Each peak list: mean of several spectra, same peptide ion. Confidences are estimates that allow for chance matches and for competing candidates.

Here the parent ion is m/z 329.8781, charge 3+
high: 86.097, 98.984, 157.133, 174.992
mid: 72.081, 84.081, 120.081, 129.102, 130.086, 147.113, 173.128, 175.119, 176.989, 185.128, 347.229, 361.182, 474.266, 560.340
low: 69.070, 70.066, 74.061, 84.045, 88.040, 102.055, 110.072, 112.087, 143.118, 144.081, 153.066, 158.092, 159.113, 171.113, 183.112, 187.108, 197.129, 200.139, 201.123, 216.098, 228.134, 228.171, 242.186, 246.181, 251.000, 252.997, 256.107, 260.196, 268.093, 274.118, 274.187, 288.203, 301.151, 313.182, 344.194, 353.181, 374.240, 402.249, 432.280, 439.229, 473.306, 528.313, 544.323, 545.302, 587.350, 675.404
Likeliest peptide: ALKASGITVK - 0.99
Mods: none
Formula: C44H82N12O13
Monoisotopic mass: 986.6124 Da
Intensity explained: 44%
Bond coverage: 6 of 9
Species: Escherichia coli
Assignments: imm(V) (72.081), y1^2+ (74.061), imm(K-NH3) (84.081), imm(L/I) (86.097), y1-H2O (129.102), y1-NH3 (130.086), y1 (147.113), a2 (157.133), b2 (185.128), ASG internal (216.098), y2-H2O (228.171), y2 (246.181), KASG internal (344.194), y3 (347.229), y8^2+ (402.249), b6 (528.313), y7 (675.404)

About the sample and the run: The sample was taken from Escherichia coli. Fragmentation was carried out by HCD.